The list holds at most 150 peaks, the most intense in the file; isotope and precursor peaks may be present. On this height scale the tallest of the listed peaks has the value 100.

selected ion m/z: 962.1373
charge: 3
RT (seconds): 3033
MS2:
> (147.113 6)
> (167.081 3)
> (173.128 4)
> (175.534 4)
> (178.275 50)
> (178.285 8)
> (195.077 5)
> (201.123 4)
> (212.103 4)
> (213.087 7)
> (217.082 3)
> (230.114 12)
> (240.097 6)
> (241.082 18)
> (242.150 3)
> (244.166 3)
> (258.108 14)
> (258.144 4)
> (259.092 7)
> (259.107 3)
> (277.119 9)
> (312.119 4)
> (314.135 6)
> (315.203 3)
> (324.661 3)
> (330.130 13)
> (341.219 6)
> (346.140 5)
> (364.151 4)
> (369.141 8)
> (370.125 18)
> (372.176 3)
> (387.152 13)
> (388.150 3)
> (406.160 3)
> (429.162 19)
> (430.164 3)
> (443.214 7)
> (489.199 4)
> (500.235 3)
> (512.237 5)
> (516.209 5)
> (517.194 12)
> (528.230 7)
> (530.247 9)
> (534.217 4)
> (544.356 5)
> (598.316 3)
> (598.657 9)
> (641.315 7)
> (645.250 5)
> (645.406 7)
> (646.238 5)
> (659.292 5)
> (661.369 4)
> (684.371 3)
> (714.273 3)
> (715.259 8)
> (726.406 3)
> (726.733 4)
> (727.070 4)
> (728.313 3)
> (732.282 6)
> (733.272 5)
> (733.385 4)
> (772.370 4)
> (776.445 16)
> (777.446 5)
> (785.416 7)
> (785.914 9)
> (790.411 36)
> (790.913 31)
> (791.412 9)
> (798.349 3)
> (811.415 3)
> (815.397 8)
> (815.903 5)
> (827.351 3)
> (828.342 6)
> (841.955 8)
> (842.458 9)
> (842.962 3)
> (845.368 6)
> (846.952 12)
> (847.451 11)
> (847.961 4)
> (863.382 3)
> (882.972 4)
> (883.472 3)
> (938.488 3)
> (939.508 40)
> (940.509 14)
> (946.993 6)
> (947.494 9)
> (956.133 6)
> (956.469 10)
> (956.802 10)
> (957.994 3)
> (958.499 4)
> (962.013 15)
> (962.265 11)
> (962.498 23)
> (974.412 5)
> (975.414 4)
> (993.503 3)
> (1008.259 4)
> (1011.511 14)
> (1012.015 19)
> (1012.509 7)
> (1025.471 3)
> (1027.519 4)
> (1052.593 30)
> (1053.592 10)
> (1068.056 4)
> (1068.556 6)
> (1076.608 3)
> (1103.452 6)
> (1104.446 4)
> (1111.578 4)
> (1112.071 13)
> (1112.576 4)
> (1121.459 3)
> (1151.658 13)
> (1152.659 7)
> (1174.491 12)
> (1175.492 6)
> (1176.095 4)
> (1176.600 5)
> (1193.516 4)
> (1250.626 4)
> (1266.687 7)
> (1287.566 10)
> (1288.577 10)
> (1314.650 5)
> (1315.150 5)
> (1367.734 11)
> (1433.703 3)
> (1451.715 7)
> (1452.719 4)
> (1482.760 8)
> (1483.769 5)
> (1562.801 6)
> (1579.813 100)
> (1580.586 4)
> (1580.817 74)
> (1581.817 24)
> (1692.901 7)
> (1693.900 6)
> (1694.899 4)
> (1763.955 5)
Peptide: QEEFESIEEALPDTDVLYMTRIQK
Confidence in the match: 99%
Lower-ranked matches: none in contention
Molecular formula: C126H198N30O45S
Backbone bonds with an ion: 20 of 23
Observed mass: 2883.390 Da
Order not shown by the fragments: Q1-E2, R21-Q23
Assigned peaks:
m/z 1579.813: y13
m/z 1580.817: y13+i
m/z 939.508: y7
m/z 790.411: y13²⁺
m/z 790.913: y13²⁺+i
m/z 1052.593: y8
m/z 1581.817: y13+2i
m/z 429.162: int(PDTD)
m/z 1012.015: y17²⁺+i
m/z 370.125: b3-NH3
m/z 241.082: b2-NH3
m/z 776.445: y6
m/z 258.108: b2
m/z 940.509: y7+i
m/z 1011.511: y17²⁺
m/z 1151.658: y9
m/z 387.152: b3
m/z 330.130: int(EEA)
m/z 1174.491: b10-H2O
m/z 517.194: b4-NH3
m/z 230.114: a2
m/z 846.952: y14²⁺
m/z 1367.734: y11
m/z 847.451: y14²⁺+i
m/z 1053.592: y8+i
m/z 1288.577: b11-H2O+i
m/z 1287.566: b11-H2O
m/z 956.469: precursor-H2O³⁺+i
m/z 956.802: precursor-H2O³⁺+2i
m/z 791.412: y13²⁺+2i
m/z 947.494: y16²⁺+i
m/z 277.119: int(EF)
m/z 369.141: b3-H2O
m/z 1482.760: y12
m/z 528.230: int(PDTDV)
m/z 259.092: int(EE)
m/z 1012.509: y17²⁺+2i
m/z 1266.687: y10
m/z 1692.901: y14
m/z 641.315: int(PDTDVL)
m/z 213.087: int(PD)
m/z 1152.659: y9+i
m/z 443.214: int(IEEA)
m/z 645.406: y5
m/z 1103.452: b9-H2O
m/z 1068.556: y18²⁺+i
m/z 240.097: b2-H2O
m/z 845.368: b7-H2O
m/z 1175.492: b10-H2O+i
m/z 1693.900: y14+i
m/z 1562.801: y13-NH3
m/z 732.282: b6-H2O
m/z 946.993: y16²⁺
m/z 314.135: int(PDT)
m/z 147.113: y1
m/z 956.133: precursor-H2O³⁺
m/z 516.209: b4-H2O
m/z 544.356: y4
m/z 974.412: b8-H2O
m/z 646.238: b5-NH3
m/z 645.250: b5-H2O
m/z 346.140: int(FES-H2O)
m/z 1176.600: y20²⁺+i
m/z 733.272: b6-NH3
m/z 777.446: y6+i
m/z 1483.769: y12+i
m/z 173.128: int(SI-CO)
m/z 1176.095: y20²⁺
m/z 312.119: int(EEA-H2O)
m/z 534.217: b4
m/z 1111.578: y19²⁺
m/z 1104.446: b9-H2O+i
m/z 1068.056: y18²⁺
m/z 975.414: b8-H2O+i
m/z 201.123: int(SI)
m/z 258.144: y2-NH3
m/z 847.961: y14²⁺+2i
m/z 1694.899: y14+2i
m/z 364.151: int(FES)
m/z 388.150: int(EEF-H2O)
m/z 430.164: int(PDTD)+i
m/z 1121.459: b9
m/z 863.382: b7
m/z 372.176: int(IEE)
m/z 217.082: int(ES)
m/z 406.160: int(EEF)
m/z 259.107: int(EF-H2O)
m/z 684.371: y11²⁺
m/z 242.150: int(IQ)

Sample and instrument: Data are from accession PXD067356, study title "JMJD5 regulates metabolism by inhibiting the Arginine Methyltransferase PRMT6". Species in the dataset: Homo sapiens and Mus musculus. Proteins were subjected to digestion with trypsin. Measured on Orbitrap Fusion Lumos (HCD).